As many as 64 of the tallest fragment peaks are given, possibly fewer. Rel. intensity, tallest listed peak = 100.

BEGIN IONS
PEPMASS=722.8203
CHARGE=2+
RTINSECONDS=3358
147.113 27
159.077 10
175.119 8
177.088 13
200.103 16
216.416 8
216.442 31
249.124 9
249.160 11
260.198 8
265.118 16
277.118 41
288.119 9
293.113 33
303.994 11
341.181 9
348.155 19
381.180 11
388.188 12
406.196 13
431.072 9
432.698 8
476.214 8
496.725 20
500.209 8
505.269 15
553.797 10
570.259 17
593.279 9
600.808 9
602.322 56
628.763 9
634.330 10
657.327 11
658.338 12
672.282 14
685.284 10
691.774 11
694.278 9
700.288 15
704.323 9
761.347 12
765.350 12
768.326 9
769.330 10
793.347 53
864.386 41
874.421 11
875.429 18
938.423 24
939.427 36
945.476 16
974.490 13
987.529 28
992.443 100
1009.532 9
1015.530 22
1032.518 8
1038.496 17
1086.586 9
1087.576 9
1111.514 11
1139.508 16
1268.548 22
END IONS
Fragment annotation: 159.077 (y2-H2O); 177.088 (y2); 288.119 (y3-H2O); 348.155 (int(FEA)); 432.698 (b8++); 476.214 (int(AQFE)); 496.725 (b9++); 570.259 (b10++); 593.279 (y10++); 694.278 (b6); 765.350 (a7); 793.347 (b7); 864.386 (b8); 992.443 (b9); 1111.514 (a10); 1139.508 (b10); 1268.548 (b11)
Peptide call: DSGRDYVAQFEAS [0.99]
Mods: none | Theoretical neutral mass: 1443.6266 Da | Explained intensity: 34% | Bonds covered: 7 of 12 | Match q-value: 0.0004 | Protein match: Apolipoprotein A-I (APOA1, P15497) | Position in protein: 47-59 | Taxon: Bos taurus | Precursor neutral mass: 1443.626 Da | Order taken from the database: D1-G3, R4-Y6, A12-S13

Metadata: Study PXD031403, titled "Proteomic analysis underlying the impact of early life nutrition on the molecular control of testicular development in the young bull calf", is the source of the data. Derived from Bos taurus. Sample details: material: testes parenchyma. Protease for the digest: trypsin. Fragment spectra were generated by HCD and measured on Q Exactive.